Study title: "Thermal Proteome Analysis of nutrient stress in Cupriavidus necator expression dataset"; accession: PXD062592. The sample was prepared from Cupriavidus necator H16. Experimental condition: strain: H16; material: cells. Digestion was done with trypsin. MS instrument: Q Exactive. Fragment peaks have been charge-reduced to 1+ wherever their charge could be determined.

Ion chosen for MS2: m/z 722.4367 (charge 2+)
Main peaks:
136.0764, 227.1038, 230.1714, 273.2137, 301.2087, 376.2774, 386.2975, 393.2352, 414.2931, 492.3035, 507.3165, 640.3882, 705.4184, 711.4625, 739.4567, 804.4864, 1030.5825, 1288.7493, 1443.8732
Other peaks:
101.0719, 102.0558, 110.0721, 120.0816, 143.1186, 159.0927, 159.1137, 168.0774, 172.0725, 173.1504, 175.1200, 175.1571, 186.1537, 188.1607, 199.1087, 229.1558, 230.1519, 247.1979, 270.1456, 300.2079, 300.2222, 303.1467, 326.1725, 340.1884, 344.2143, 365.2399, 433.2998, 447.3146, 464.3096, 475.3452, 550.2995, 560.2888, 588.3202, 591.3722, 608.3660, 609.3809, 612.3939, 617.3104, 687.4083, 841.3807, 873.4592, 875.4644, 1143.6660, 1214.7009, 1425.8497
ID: [+229.1629]-ALPEVPTMK[+229.1629]
Probability: 0.99
Mods: a TMT 6/10/11-plex tag on the N-terminus and a TMT 6/10/11-plex tag on K9
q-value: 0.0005
From protein: Probable extra-cytoplasmic solute receptor (H16_A1883, Q0KAI7)
Residues: 223-231
Labelled peaks: y1 at 376.2774, y2 at 507.3165, y3 at 608.3660, y4 at 705.4184, y5 at 804.4864, y7 at 1030.5825, y8 at 1143.6660, b1 at 301.2087, b2 at 414.2931, b4 at 640.3882, b5 at 739.4567, y4-H2O at 687.4083, a1 at 273.2137, a2 at 386.2975, a4 at 612.3939, a5 at 711.4625, p at 1443.8732, int. PT at 199.1087, int. PE at 227.1038, int. PEV at 326.1725, int. LPE at 340.1884, imm(E) at 102.0558, intact tag at 230.1714